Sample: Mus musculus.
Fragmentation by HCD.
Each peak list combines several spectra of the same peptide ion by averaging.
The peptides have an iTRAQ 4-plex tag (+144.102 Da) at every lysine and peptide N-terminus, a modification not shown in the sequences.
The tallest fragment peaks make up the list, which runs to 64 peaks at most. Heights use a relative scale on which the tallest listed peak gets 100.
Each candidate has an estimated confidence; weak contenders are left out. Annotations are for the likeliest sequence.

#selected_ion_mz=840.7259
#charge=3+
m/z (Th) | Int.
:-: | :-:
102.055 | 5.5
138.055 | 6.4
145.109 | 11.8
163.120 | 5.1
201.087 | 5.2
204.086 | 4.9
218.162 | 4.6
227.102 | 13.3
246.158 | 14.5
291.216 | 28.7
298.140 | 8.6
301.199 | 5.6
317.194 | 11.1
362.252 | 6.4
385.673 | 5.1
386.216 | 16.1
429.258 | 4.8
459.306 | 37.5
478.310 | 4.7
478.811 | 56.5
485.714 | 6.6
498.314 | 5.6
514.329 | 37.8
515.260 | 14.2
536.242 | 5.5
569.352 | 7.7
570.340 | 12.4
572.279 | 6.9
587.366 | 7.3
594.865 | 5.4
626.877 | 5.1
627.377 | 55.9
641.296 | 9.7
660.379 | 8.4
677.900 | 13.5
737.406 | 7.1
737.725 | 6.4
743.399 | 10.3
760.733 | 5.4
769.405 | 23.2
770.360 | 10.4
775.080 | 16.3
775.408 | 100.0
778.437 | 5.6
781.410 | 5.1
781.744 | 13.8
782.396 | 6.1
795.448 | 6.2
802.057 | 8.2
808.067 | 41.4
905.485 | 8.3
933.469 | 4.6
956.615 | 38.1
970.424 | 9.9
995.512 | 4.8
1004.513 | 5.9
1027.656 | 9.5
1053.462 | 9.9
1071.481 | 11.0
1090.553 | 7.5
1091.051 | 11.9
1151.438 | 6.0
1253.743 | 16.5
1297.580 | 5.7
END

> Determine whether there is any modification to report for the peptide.
Yes. Reportable: phosphorylation on S3 and phosphorylation on S6.

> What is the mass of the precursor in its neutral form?
Result 2519.156 Da; calc: (m/z − 1.00728) × 3.

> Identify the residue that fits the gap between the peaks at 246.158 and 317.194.
They sit 71.036 apart, and that matches alanine (A) (residue mass 71.037).

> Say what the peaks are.
102.055 = Imm-E; 145.109 = cleaved tag; 201.087 = int. EA; 218.162 = a1; 227.102 = int. PE; 246.158 = b1; 291.216 = y1; 298.140 = int. PEA; 317.194 = b2; 362.252 = y2; 386.216 = b3-H3PO4; 459.306 = y3; 478.811 = y6++; 498.314 = int. PKQ; 514.329 = y7++; 515.260 = b4-H3PO4; 569.352 = y4-H2O; 570.340 = y4-NH3; 572.279 = b5-H3PO4; 587.366 = y4; 627.377 = y9++; 677.900 = y10++; 795.448 = int. PEAPKQ; 808.067 = prec-H3PO4+++; 905.485 = y15-H3PO4++; 956.615 = y6; 1027.656 = y7; 1253.743 = y9

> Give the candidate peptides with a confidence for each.
TAS[Phospho]EGS[Phospho]EAETPEAPKQPAK
Probability correct: 85%
Other contenders: TAS[Phospho]EGSEAET[Phospho]PEAPKQPAK [10%]
The peaks do not settle the modification site.